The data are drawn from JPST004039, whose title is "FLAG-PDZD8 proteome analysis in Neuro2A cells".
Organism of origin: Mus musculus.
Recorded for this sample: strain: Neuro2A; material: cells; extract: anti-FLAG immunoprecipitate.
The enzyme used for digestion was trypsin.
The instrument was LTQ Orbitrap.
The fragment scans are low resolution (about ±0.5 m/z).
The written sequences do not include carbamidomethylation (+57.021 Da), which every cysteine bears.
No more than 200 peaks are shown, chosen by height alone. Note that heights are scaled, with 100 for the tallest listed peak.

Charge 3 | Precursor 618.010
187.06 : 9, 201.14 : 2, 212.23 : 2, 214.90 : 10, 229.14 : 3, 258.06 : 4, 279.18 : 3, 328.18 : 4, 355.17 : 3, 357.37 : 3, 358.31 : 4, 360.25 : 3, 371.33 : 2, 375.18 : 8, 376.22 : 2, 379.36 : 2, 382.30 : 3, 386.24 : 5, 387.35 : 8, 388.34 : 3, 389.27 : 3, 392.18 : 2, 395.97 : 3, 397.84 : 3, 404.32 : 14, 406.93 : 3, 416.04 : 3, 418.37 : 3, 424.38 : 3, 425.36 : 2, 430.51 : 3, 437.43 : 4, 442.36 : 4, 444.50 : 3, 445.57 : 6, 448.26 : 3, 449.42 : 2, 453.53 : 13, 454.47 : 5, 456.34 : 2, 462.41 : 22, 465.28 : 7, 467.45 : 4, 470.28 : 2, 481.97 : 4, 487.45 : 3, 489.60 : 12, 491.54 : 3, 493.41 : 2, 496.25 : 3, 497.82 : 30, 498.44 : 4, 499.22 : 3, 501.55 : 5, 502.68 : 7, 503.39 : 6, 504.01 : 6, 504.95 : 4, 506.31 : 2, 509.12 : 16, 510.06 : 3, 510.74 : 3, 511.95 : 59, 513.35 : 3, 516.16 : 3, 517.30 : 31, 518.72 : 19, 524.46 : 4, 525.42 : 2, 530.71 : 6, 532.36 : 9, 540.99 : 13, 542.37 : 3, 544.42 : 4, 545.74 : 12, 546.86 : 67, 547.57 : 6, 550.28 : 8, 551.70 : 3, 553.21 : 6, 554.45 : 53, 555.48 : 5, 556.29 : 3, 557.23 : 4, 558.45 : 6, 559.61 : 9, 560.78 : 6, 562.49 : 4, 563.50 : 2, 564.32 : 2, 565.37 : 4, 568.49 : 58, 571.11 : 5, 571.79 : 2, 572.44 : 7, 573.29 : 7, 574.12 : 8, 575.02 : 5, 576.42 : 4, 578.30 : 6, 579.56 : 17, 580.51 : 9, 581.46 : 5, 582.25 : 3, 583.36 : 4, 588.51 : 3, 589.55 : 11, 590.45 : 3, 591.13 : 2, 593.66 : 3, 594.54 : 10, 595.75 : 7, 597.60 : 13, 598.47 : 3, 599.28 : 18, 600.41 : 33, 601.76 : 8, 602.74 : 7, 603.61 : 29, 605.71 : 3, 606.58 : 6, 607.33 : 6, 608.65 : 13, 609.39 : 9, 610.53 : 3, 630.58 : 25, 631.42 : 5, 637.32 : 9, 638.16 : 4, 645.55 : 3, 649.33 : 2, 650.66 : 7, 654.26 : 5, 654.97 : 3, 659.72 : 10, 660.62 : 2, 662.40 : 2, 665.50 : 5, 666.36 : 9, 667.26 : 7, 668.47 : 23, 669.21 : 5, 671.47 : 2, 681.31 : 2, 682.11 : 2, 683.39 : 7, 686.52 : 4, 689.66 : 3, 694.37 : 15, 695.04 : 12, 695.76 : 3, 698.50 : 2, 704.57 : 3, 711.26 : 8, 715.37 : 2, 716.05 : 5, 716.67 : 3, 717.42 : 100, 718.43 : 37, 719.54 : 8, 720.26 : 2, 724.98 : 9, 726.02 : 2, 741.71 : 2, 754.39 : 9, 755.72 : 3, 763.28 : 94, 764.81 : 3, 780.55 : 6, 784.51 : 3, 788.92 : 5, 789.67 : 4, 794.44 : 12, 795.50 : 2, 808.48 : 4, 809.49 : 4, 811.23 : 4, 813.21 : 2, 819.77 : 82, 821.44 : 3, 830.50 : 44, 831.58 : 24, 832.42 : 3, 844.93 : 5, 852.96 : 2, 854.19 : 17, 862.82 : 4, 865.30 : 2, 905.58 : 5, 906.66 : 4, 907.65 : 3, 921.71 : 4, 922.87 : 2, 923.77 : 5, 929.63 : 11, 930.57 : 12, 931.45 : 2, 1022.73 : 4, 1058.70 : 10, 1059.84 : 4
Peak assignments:
404.32,y3 +QEK
517.30,y4 +L
630.58,y5 +L
717.42,y6 +S
830.50,y7 +L
929.63,y8 +V
1058.70,y9 +E
637.32,y11++ +SK
694.37,y12++ +N
763.28,y13++ +H
509.12,y13+++
819.77,y14++ +I
546.86,y14+++
666.36,b6
794.44,b7 +K
462.41,b8++ +E
511.95,b9++ +V
568.49,b10++ +L
668.47,b12++ +SL
724.98,b13++ +L
187.06,a2
631.42,y5 M+1
718.43,y6 M+1
795.50,b7 M+1
831.58,y7 M+1
1059.84,y9 M+1
Likeliest peptide: DVIHNSKEVLSLLQEK [0.99]
Mods: none | Molecular formula: C81H138N22O27 | Theoretical neutral mass: 1851.0102 Da | Share of listed intensity explained: 45% | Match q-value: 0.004 | From protein: Monofunctional C1-tetrahydrofolate synthase, mitochondrial (Mthfd1l, Q3V3R1) | Protein's organism: Mus musculus | Order taken from the database: D1-V2, Q14-K16